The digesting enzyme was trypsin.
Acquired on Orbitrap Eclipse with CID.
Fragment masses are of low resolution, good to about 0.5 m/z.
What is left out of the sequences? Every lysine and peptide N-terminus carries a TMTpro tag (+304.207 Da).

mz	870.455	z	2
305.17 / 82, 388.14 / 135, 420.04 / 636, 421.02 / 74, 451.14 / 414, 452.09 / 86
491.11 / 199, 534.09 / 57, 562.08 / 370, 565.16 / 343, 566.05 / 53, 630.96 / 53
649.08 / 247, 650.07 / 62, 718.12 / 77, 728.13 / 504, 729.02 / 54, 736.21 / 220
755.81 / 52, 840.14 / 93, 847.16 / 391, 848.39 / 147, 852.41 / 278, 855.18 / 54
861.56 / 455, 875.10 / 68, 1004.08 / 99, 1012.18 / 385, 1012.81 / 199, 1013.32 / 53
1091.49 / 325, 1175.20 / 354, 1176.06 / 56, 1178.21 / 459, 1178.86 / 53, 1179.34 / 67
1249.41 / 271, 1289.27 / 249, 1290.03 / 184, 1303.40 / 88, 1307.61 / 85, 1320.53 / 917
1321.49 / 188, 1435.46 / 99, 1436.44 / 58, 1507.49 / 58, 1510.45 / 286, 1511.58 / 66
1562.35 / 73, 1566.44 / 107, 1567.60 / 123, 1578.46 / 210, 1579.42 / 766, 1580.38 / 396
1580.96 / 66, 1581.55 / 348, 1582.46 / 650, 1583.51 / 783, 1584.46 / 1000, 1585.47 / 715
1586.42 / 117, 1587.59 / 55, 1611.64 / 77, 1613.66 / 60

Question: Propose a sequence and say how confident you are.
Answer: DAASSEFYNK
Confidence in the match: firm, 99%

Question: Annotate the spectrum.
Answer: 420.04 -> b1 | 421.02 -> b1 M+1 | 451.14 -> y1 | 452.09 -> y1 M+1 | 491.11 -> b2 | 534.09 -> a3 | 562.08 -> b3 | 565.16 -> y2 | 566.05 -> y2 M+1 | 630.96 -> b4-H2O | 649.08 -> b4 | 650.07 -> b4 M+1 | 718.12 -> b5-H2O | 728.13 -> y3 | 729.02 -> y3 M+1 | 736.21 -> b5 | 847.16 -> b6-H2O | 861.56 -> precursor-H2O(2+) | 875.10 -> y4 | 1004.08 -> y5 | 1012.18 -> b7 | 1091.49 -> y6 | 1175.20 -> b8 | 1176.06 -> b8 M+1 | 1178.21 -> y7 | 1249.41 -> y8 | 1289.27 -> b9 | 1303.40 -> y9-NH3 | 1320.53 -> y9 | 1321.49 -> y9 M+1

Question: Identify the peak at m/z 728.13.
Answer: The identity of the m/z 728.13 peak is y3: the last 3 residues (YNK), charge 1+.

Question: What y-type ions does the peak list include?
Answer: y1, y2, y3, y4, y5, y6, y7, y8 and y9.

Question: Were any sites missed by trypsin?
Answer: The peptide contains none.

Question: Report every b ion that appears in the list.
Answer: b1, b2, b3, b4, b5, b7, b8 and b9.